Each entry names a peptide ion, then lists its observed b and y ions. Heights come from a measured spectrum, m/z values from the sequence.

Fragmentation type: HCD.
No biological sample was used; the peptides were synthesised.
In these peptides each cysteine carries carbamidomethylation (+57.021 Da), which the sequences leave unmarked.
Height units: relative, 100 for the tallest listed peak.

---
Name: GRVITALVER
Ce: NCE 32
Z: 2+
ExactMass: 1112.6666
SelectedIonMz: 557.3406
moz: [175.119, 214.130, 299.687, 304.162, 313.198, 356.229, 403.230, 405.763, 426.282, 516.314, 527.330, 587.351, 598.367, 688.399, 711.451, 801.483, 810.520, 900.551, 939.562]
abundance: [100, 30, 3, 4, 4, 4, 7, 2, 5, 12, 7, 24, 27, 69, 55, 50, 34, 61, 60]
annotation: ["y1", "b2", "b6 2+", "y2", "b3", "b7 2+", "y3", "b8 2+", "b4", "y4", "b5", "y5", "b6", "y6", "b7", "y7", "b8", "y8", "b9"]

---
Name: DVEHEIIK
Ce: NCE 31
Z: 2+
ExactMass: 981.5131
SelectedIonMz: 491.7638
moz: [147.113, 215.103, 260.197, 320.195, 373.281, 384.716, 434.250, 481.204, 502.324, 610.247, 639.382, 723.331, 768.425, 836.415]
abundance: [100, 39, 27, 16, 16, 22, 25, 18, 22, 88, 61, 76, 84, 22]
annotation: ["y1", "b2", "y2", "y5 2+", "y3", "y6 2+", "y7 2+", "b4", "y4", "b5", "y5", "b6", "y6", "b7"]

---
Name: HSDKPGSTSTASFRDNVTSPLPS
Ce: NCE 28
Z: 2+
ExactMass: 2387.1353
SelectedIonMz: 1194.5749
moz: [203.103, 225.098, 340.125, 413.239, 468.220, 500.271, 565.273, 601.319, 622.294, 709.326, 787.863, 810.374, 814.430, 894.419, 897.406, 944.943, 960.969, 988.459, 998.454, 1025.016, 1036.985, 1069.491, 1082.529, 1085.559, 1093.527, 1126.046, 1142.054, 1232.627, 1319.659, 1390.696, 1491.744, 1574.719, 1578.776, 1679.823, 1766.856, 1787.831, 1823.877, 1920.930, 1975.910]
abundance: [17, 20, 21, 9, 44, 5, 1, 2, 3, 3, 2, 4, 4, 6, 2, 7, 4, 22, 1, 45, 5, 4, 17, 4, 100, 17, 8, 2, 4, 2, 1, 6, 3, 2, 1, 2, 2, 22, 1]
annotation: ["y2", "b2", "b3", "y4", "b4", "y5", "b5", "y6", "b6", "b7", "b15 2+", "b8", "y8", "b17 2+", "b9", "b18 2+", "y19 2+", "b19 2+", "b10", "y20 2+", "b20 2+", "b11", "y21 2+", "y10", "b21 2+", "y22 2+", "b22 2+", "y11", "y12", "y13", "y14", "b15", "y15", "y16", "y17", "b17", "y18", "y19", "b19"]

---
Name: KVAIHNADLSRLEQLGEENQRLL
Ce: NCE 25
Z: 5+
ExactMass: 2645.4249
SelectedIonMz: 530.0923
moz: [132.102, 245.186, 265.176, 275.179, 322.198, 332.200, 367.719, 386.719, 401.287, 425.233, 481.775, 483.272, 525.291, 525.958, 529.346, 549.351, 563.653, 582.660, 625.674, 643.389, 659.883, 668.688, 724.404, 772.431, 788.434, 801.423, 844.976, 873.487, 901.474, 938.008]
abundance: [15, 5, 2, 1, 7, 3, 4, 3, 16, 4, 2, 7, 3, 100, 23, 1, 21, 34, 20, 21, 1, 4, 6, 5, 23, 2, 5, 8, 1, 4]
annotation: ["y1", "y2", "y4 2+", "b5 2+", "y5 2+", "b6 2+", "b7 2+", "y6 2+", "y3", "b8 2+", "b9 2+", "b13 3+", "b10 2+", "b14 3+", "y4", "b5", "b15 3+", "b16 3+", "b17 3+", "y5", "b12 2+", "b18 3+", "b13 2+", "y6", "b14 2+", "b21 3+", "b15 2+", "b16 2+", "y7", "b17 2+"]

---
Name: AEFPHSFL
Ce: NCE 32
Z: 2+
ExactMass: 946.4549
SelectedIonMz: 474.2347
moz: [132.102, 201.087, 279.170, 366.202, 374.195, 503.261, 600.314, 669.299, 747.382, 816.367, 876.425]
abundance: [20, 100, 5, 3, 6, 78, 66, 4, 46, 4, 6]
annotation: ["y1", "b2", "y2", "y3", "y6 2+", "y4", "y5", "b6", "y6", "b7", "y7"]

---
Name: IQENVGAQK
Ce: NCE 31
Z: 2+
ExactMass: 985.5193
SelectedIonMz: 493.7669
moz: [147.113, 242.150, 275.171, 346.208, 403.230, 502.298, 616.341, 641.325, 745.384, 873.442]
abundance: [11, 37, 16, 12, 34, 16, 28, 16, 100, 42]
annotation: ["y1", "b2", "y2", "y3", "y4", "y5", "y6", "b6", "y7", "y8"]

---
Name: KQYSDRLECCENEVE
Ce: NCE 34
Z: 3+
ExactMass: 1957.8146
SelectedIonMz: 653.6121
moz: [148.060, 247.129, 257.161, 389.696, 420.224, 446.238, 507.256, 510.759, 590.774, 622.283, 670.790, 726.790, 735.311, 792.333, 856.854, 891.468, 1020.511]
abundance: [100, 29, 7, 2, 2, 1, 2, 10, 14, 5, 14, 4, 20, 38, 32, 2, 5]
annotation: ["y1", "y2", "b2", "b6 2+", "b3", "b7 2+", "b4", "b8 2+", "b9 2+", "b5", "b10 2+", "y11 2+", "b11 2+", "b12 2+", "b13 2+", "b7", "b8"]

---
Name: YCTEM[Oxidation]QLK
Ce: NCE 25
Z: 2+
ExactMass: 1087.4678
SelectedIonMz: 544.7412
moz: [147.113, 260.197, 324.101, 383.194, 388.255, 425.149, 463.210, 535.291, 554.192, 664.333, 765.381, 829.286, 925.412, 942.370]
abundance: [9, 3, 42, 1, 2, 3, 24, 7, 1, 14, 100, 2, 21, 3]
annotation: ["y1", "y2", "b2", "y6 2+", "y3", "b3", "y7 2+", "y4", "b4", "y5", "y6", "b6", "y7", "b7"]

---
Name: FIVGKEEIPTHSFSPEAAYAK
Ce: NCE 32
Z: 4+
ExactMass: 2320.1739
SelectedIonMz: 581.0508
moz: [147.113, 218.150, 261.160, 360.228, 375.195, 381.213, 402.219, 417.250, 418.711, 452.250, 469.230, 523.287, 557.291, 557.811, 604.291, 626.340, 635.651, 652.330, 654.658, 654.815, 669.856, 674.387, 687.681, 703.341, 725.376, 743.390, 749.383, 759.883, 786.906, 803.430, 824.404, 836.415, 888.926, 899.954, 916.514, 935.473, 952.973, 981.484, 983.483, 1052.523, 1070.515, 1114.614, 1308.622, 1405.675]
abundance: [42, 43, 88, 6, 50, 38, 4, 4, 4, 38, 3, 80, 15, 3, 44, 9, 20, 30, 41, 10, 10, 3, 100, 95, 23, 5, 65, 20, 37, 48, 14, 42, 38, 8, 15, 5, 5, 14, 28, 3, 40, 4, 3, 7]
annotation: ["y1", "y2", "b2", "b3", "y7 2+", "y3", "b7 2+", "b4", "y8 2+", "y4", "y13 3+", "y5", "b15 3+", "b10 2+", "y11 2+", "b11 2+", "y17 3+", "y6", "y18 3+", "y12 2+", "b12 2+", "b6", "y19 3+", "y13 2+", "y20 3+", "b13 2+", "y7", "y14 2+", "b14 2+", "b7", "y15 2+", "y8", "y16 2+", "b16 2+", "b8", "b17 2+", "y17 2+", "y18 2+", "y9", "b19 2+", "y10", "b10", "y12", "y13"]

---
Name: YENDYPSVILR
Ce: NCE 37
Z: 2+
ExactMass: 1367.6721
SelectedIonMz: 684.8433
moz: [175.119, 288.203, 293.113, 342.724, 401.287, 407.156, 500.355, 522.183, 587.388, 684.440, 847.504, 962.531, 1076.573, 1205.616]
abundance: [20, 6, 18, 3, 6, 3, 3, 5, 9, 100, 32, 8, 15, 2]
annotation: ["y1", "y2", "b2", "y6 2+", "y3", "b3", "y4", "b4", "y5", "y6", "y7", "y8", "y9", "y10"]

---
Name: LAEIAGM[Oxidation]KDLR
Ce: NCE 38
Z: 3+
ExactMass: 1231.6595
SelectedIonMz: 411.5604
moz: [175.119, 185.128, 266.166, 288.203, 314.171, 339.684, 368.195, 403.230, 403.713, 460.255, 531.325, 560.295, 678.360, 735.382, 806.419, 919.503]
abundance: [19, 15, 1, 100, 8, 2, 5, 11, 7, 2, 10, 2, 1, 8, 11, 2]
annotation: ["y1", "b2", "y4 2+", "y2", "b3", "y5 2+", "y6 2+", "y3", "y7 2+", "y8 2+", "y4", "y10 2+", "y5", "y6", "y7", "y8"]

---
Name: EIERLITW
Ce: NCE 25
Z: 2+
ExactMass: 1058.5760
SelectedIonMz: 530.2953
moz: [205.097, 243.134, 306.145, 321.184, 428.250, 528.278, 641.362, 688.414, 754.446, 817.457, 855.493, 930.541]
abundance: [76, 5, 100, 2, 3, 2, 7, 4, 51, 23, 40, 1]
annotation: ["y1", "b2", "y2", "b5 2+", "b7 2+", "b4", "b5", "y5", "b6", "y6", "b7", "y7"]

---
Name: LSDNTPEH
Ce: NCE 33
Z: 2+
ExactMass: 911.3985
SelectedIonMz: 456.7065
moz: [156.077, 201.123, 285.119, 382.172, 483.220, 597.263, 712.290, 799.322]
abundance: [56, 18, 6, 100, 16, 15, 27, 58]
annotation: ["y1", "b2", "y2", "y3", "y4", "y5", "y6", "y7"]